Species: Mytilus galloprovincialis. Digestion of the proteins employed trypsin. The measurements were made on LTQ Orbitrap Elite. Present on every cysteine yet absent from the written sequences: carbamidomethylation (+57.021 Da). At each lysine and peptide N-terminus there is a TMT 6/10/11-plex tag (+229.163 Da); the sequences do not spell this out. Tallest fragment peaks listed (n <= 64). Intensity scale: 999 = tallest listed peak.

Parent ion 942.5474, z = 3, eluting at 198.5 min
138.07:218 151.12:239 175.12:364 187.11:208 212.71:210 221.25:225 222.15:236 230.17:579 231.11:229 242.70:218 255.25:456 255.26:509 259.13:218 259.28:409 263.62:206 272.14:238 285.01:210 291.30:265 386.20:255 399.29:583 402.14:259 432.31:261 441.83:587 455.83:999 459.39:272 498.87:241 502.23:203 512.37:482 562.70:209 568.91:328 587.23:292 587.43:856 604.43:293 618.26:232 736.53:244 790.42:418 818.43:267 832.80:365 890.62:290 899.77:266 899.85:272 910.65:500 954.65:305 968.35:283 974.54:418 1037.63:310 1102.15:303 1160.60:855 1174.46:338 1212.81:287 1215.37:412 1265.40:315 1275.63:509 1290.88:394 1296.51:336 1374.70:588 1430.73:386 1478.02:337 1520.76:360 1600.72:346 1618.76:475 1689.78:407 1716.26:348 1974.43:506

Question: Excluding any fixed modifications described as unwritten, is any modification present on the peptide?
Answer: Modifications to report: none.

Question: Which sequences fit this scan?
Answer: {"KPLLIIAEDVDGEALSAMVLNR": "secure, 99%"}

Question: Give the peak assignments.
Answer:
175.12,y1
790.42,y7
974.54,y9
1160.60,y11
1275.63,y12
1374.70,y13
1618.76,y15
1689.78,y16
587.43,b1
399.29,b3 2+
910.65,b4
455.83,b4 2+
512.37,b5 2+
568.91,b6 2+
604.43,b7 2+
272.14,y2-NH3
230.17,whole tag